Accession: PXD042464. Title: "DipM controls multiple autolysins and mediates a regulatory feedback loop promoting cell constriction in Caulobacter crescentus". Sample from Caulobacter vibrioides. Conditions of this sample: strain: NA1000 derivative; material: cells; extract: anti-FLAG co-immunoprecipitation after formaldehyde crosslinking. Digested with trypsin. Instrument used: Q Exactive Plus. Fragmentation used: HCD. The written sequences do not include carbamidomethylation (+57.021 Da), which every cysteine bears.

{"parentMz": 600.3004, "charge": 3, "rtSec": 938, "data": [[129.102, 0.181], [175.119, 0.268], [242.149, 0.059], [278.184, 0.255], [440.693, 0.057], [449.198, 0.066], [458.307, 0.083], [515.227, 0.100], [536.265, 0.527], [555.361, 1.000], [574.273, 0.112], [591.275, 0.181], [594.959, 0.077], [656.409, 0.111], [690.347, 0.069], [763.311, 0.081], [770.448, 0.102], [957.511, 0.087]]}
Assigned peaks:
- 555.361: y_5
- 175.119: y_1
- 278.184: y_5++
- 574.273: b_4
- 656.409: y_6
- 770.448: y_7
- 515.227: b_8++
- 458.307: y_4
- 449.198: b_7-NH3++
Proposed sequence: CREKPENDNTPGILR 90%
Theoretical neutral mass: 1797.8792 Da
Bonds covered: 6 of 14
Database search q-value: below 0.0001
Species: Caulobacter vibrioides
Neutral mass: 1797.879 Da
Order not fixed by the main ion series: C1-K4, P5-D8, G12-L14